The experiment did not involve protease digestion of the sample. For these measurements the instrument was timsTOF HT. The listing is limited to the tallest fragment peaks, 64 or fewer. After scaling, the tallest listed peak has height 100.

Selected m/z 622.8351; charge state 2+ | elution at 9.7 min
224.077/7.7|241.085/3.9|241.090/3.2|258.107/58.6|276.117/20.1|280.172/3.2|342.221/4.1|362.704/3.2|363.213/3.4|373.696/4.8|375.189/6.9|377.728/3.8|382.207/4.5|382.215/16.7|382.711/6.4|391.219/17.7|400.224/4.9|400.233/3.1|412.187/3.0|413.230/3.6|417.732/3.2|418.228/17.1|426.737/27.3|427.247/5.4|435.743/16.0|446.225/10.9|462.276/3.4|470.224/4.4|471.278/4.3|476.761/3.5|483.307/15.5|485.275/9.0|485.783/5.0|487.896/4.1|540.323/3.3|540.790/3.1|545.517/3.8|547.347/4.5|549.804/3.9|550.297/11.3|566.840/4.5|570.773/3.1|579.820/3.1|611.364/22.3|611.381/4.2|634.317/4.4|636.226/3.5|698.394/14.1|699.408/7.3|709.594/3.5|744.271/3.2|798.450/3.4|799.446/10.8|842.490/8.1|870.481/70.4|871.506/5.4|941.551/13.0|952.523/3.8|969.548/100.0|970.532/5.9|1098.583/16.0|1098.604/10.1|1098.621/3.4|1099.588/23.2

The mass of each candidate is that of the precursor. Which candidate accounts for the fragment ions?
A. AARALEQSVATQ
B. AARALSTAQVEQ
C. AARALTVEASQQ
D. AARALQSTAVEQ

Answer: D (AARALQSTAVEQ). Ion matches (b and y): 4 for A, 9 for B, 4 for C and 14 for D.

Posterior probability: 99%
Interpreted peaks: 258.11 is y2-H2O, 276.12 is y2, 375.19 is y3, 391.22 is b8-H2O(2+), 400.22 is b8(2+), 426.74 is b9-H2O(2+), 435.74 is b9(2+), 446.23 is y4, 476.76 is b10-NH3(2+), 483.31 is b5, 485.28 is b10(2+), 540.79 is b11-H2O(2+), 549.80 is b11(2+), 611.36 is b6, 698.39 is b7, 799.45 is b8, 842.49 is a9, 870.48 is b9, 941.55 is a10, 952.52 is b10-NH3, 969.55 is b10, 1098.58 is b11